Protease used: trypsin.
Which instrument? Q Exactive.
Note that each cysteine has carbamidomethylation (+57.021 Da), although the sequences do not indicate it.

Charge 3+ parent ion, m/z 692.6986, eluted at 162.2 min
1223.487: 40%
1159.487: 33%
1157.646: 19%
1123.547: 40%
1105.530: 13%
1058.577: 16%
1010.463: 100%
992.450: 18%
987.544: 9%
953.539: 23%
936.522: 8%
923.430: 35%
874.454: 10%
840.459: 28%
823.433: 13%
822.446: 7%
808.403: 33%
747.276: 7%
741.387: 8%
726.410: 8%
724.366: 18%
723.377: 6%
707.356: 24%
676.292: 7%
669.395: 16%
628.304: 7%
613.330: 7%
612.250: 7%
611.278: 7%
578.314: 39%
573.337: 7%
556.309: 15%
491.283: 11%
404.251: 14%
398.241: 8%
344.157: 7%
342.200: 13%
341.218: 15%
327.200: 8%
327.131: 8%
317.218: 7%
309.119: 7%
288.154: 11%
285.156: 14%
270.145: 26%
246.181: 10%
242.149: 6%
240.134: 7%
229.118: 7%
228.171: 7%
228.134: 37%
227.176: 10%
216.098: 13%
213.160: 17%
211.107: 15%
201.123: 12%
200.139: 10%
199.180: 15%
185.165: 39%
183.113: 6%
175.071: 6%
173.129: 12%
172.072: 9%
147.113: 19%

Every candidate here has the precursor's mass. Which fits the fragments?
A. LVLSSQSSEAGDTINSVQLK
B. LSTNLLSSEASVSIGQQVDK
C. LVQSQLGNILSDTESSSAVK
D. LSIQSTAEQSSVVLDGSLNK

C

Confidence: high
Annotated peaks:
y(1) 147.11
internal GN 172.07
internal LS-CO 173.13
internal SS 175.07
internal LS-H2O 183.11
a(2) 185.17
internal IL-CO 199.18
internal VQ-CO 200.14
internal LS 201.12
b(2) 213.16
internal QS 216.10
internal IL 227.18
internal VQ 228.13
y(2)-H2O 228.17
internal QL 242.15
y(2) 246.18
internal LGN 285.16
y(3) 317.22
b(3) 341.22
internal QSQ 344.16
internal LGNI 398.24
y(4) 404.25
y(5) 491.28
b(5) 556.31
y(6) 578.31
b(6) 669.40
y(7) 707.36
b(7) 726.41
y(8) 808.40
b(8)-H2O 822.45
b(8)-NH3 823.43
b(8) 840.46
y(9) 923.43
b(9)-NH3 936.52
b(9) 953.54
y(10)-H2O 992.45
y(10) 1010.46
y(11)-H2O 1105.53
y(11) 1123.55